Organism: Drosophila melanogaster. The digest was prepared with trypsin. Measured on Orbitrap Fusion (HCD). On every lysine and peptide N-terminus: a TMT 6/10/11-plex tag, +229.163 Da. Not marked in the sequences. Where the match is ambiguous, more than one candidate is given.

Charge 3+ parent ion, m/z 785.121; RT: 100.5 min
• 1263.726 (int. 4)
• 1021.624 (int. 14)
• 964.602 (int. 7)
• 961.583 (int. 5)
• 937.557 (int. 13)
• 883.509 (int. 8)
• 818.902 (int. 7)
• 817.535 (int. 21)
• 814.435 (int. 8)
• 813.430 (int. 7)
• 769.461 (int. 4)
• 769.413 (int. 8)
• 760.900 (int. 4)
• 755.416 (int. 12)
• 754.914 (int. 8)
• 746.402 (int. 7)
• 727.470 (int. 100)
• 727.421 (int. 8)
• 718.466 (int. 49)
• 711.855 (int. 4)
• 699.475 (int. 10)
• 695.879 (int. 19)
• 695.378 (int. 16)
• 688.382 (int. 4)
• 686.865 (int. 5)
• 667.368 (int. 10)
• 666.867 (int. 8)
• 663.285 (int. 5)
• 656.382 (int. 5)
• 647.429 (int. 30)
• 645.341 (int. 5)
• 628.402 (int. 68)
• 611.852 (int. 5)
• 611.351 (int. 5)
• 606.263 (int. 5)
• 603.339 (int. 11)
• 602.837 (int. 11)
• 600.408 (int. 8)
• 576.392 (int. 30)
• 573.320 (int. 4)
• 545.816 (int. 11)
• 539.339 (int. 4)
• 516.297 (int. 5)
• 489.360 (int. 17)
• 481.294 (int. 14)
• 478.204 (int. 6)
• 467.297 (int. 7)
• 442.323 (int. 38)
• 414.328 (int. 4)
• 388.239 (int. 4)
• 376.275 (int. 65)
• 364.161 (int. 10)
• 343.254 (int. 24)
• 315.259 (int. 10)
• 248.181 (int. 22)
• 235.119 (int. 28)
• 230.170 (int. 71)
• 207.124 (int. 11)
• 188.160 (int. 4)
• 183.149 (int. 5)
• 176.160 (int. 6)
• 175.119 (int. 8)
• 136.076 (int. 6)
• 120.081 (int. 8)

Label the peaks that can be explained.
y1 +K (376.275), y2 +I (489.360), y3 +S (576.392), y4 +A (647.429), y5 +A (718.466), y6 +V (817.535), y7 +F (964.602), y8 +G (1021.624), y10 +NQ (1263.726), b1 +L (343.254), b2 +V (442.323), b3 +W (628.402), b4 +V (727.470), b6 +PH (961.583), b6++ (481.294), b7++ +E (545.816), b8++ +N (602.837), b9++ +Q (666.867), b10++ +G (695.378), b10-NH3++ (686.865), a1 (315.259), a2 (414.328), a3 (600.408), a4 (699.475), internal PH-CO (207.124), internal PH (235.119), internal PHE (364.161), internal PHEN (478.204), internal PHENQ (606.263), internal PHENQG (663.285), immonium F (120.081), whole tag (230.170), b8++ isotope (603.339), b9++ isotope (667.368), b10++ isotope (695.879)

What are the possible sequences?
LVWVPHENQGFVAASIK
P(correct): 99%

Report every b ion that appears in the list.
b1, b2, b3, b4, b6, b7, b8, b9 and b10.

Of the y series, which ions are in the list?
y1, y2, y3, y4, y5, y6, y7, y8 and y10.

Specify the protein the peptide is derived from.
Myosin heavy chain, non-muscle (zip, Q99323), residues 82 to 98 (shared; other genes: 3).